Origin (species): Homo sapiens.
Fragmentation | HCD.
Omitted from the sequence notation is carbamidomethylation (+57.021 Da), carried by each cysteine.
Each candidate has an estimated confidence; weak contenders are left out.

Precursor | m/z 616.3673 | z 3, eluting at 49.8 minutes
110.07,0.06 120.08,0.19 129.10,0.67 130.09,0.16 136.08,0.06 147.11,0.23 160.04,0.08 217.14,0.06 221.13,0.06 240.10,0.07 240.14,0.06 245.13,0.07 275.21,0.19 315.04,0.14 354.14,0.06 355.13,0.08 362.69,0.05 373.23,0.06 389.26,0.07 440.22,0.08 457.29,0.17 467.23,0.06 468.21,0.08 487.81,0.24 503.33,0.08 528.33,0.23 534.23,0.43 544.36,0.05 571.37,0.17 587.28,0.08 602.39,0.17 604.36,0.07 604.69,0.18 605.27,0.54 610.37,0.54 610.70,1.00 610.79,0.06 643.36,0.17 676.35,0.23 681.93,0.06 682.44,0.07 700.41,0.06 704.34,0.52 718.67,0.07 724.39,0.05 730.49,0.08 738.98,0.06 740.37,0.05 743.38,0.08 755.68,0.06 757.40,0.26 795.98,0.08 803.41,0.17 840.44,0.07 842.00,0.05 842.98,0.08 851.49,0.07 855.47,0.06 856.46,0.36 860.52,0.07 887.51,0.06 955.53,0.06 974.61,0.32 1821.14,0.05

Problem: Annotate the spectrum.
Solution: 610.70 prec-NH3+++, 129.10 y1-H2O, 610.37 prec-H2O+++, 856.46 b7-NH3, 974.61 y8, 487.81 y8++, 147.11 y1, 120.08 imm F, 275.21 y2, 602.39 y5, 130.09 y1-NH3, 730.49 y6, 355.13 b3-NH3, 795.98 y13++, 468.21 b4-NH3, 503.33 y4, 743.38 b6-NH3, 682.44 y11++ isotope, 860.52 y7-NH3, 245.13 int PF, 240.10 b2-NH3, 851.49 y14-NH3++, 389.26 int IKF, 700.41 int PFKVVE, 354.14 b3-H2O, 217.14 int PF-CO, 855.47 b7-H2O, 467.23 b4-H2O, 681.93 y11++, 373.23 int PFK, 842.00 b14-H2O++, 544.36 y9++

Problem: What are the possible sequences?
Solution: QQDIKFLPFKVVEKK, probability 99%

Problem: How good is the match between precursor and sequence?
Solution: Error in ppm: +4.6 (calculated m/z 616.3645).